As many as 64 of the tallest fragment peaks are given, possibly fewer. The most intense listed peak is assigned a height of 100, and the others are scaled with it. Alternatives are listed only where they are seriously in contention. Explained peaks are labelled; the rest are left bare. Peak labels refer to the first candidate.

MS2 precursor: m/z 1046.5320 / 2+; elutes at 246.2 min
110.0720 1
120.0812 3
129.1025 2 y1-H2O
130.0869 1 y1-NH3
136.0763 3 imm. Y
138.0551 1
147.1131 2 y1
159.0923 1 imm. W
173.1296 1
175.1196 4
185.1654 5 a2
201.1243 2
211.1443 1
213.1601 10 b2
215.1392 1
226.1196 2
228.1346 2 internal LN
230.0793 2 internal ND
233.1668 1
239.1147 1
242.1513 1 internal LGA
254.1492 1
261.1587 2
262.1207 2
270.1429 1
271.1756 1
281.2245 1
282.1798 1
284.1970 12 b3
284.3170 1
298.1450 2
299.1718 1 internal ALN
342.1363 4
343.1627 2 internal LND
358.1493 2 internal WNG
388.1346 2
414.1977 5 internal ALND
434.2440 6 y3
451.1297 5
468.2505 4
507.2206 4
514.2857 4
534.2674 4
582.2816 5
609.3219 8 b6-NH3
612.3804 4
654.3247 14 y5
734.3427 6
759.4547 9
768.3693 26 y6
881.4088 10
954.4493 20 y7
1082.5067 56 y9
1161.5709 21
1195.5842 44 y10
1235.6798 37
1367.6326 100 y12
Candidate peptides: {"LVALNDVGDLGAWNGYTWK": "99%"}
Modifications: none; Calculated mass: 2091.0425 Da; Precursor mass error: +3.3 ppm; Cleavages seen: 10 of 18; Protein: Uncharacterized protein (BN1205_023640, B6KJR0); Residues: 218-236; Neutral mass: 2091.049 Da

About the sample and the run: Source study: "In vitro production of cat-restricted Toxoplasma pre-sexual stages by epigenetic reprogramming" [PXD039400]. Species listed for the study: Homo sapiens and Toxoplasma gondii RH. The sample: strain: RH AP2XII-1 mAID / AP2XI-2 mAID; material: infected human foreskin fibroblast cells; genotype: AP2XII-1 and AP2XI-2 conditional double knockdown (auxin-inducible degron); treatment: indole-3-acetic acid (AP2 depletion); time: 48 h; medium: DMEM with 10% fetal bovine serum. Digestion enzyme: trypsin. Acquisition was done on Q Exactive HF.